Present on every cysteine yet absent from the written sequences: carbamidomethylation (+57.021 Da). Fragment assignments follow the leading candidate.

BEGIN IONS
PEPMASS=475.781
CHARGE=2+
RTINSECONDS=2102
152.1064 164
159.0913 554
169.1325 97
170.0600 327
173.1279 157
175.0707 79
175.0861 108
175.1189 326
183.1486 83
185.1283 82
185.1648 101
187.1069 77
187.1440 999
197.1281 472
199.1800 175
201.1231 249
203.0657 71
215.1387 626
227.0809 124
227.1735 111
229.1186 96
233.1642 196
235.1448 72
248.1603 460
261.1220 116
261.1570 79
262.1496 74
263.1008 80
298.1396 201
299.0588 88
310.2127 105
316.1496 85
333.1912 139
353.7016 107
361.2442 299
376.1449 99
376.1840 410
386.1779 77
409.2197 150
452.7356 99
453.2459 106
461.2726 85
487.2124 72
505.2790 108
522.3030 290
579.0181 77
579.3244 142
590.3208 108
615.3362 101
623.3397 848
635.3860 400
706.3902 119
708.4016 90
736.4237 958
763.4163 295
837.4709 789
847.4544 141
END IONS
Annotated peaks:
  187.1440 a2
  736.4237 y6
  623.3397 y5
  837.4709 y7
  215.1387 b2
  197.1281 b2-H2O
  248.1603 y2
  376.1840 internal LFD
  361.2442 y3
  201.1231 internal DI-CO
  590.3208 b5
  310.2127 b3-H2O
  229.1186 internal DI
  263.1008 internal FD
Best hit: LTLFDITK
Match probability: 98%
Other contenders: none close
Chemical formula: C45H75N9O13; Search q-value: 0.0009; Neutral mass: 949.547 Da; Order not shown by the fragments: F4-D5, T7-K8

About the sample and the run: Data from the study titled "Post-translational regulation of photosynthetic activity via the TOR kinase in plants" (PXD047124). The sample originates from Nicotiana benthamiana. Conditions of this sample: material: leaf; treatment: biotin labelling; time: 30 min; extract: streptavidin enrichment of biotinylated proteins. Digestion: trypsin. The mass spectrometer used was Q Exactive, with HCD as the fragmentation method.